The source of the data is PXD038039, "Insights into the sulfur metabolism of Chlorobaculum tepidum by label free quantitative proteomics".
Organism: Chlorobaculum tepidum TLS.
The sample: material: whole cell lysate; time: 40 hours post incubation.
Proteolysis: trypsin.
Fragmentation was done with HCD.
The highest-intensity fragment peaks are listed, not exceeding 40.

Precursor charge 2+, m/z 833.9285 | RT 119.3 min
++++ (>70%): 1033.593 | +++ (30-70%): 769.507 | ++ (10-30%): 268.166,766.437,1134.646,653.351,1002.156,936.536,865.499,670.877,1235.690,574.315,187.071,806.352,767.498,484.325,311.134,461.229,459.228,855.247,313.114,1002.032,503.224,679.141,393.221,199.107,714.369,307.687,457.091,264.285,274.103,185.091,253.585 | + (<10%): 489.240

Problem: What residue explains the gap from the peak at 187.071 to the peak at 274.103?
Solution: The separation is 87.032, consistent with serine (S) at residue mass 87.032.

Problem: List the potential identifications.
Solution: {"DASGTTTPAVIYETIK": "99%"}

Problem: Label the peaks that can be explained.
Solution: [(187.07, "b2"), (199.11, "int(TP)"), (268.17, "int(PAV)"), (274.10, "b3"), (313.11, "b4-H2O"), (653.35, "y5"), (766.44, "y6"), (865.50, "y7"), (936.54, "y8"), (1033.59, "y9"), (1134.65, "y10"), (1235.69, "y11")]

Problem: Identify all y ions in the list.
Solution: y5, y6, y7, y8, y9, y10 and y11.

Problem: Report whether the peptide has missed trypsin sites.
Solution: No missed cleavages.

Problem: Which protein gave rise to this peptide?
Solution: Oxaloacetate decarboxylase, alpha subunit (oadA, Q8KE56), residues 185 to 200.

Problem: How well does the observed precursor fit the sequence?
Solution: Calc. m/z 833.9303, error -2.2 ppm.